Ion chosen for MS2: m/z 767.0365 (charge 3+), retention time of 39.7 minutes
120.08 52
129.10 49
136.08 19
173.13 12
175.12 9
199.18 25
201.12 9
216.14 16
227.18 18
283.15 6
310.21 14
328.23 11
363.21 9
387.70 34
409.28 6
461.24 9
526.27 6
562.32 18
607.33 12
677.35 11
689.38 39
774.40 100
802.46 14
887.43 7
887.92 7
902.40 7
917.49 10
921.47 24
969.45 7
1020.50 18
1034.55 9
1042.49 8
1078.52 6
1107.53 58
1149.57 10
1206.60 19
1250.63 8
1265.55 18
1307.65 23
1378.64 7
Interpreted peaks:
774.40	y6
120.08	immonium F
387.70	y6(2+)
921.47	y7
136.08	immonium Y
1265.55	b10
562.32	y4
216.14	b2
677.35	y5
1149.57	y9
1034.55	y8
461.24	y7(2+)
175.12	y1
363.21	b3
1042.49	y16(2+)
1250.63	y10
1378.64	b11
887.43	y14(2+)
902.40	b7
526.27	b4
Proposed peptides:
* SKFYFNDFTDLFPDMKQR - 99%
PTMs: none
Monoisotopic mass: 2298.0779 Da
Backbone bonds with an ion: 12 of 17
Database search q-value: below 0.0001
Protein match: Protein DsvD (dsvD, Q46582)
Position in protein: 20-37
Observed mass: 2298.088 Da
Residues the ladder does not order: S1-K2, F5-D7, M15-Q17

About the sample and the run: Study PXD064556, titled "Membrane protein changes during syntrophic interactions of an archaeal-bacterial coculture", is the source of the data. Organisms in this study: Nitratidesulfovibrio vulgaris str. Hildenborough and Methanococcus maripaludis S2. Conditions of this sample: material: whole cells; medium: CCMA medium, anaerobic, 37 °C; time: stationary phase. The digestion used trypsin. Acquisition details: instrument Orbitrap Exploris 480, fragmentation HCD.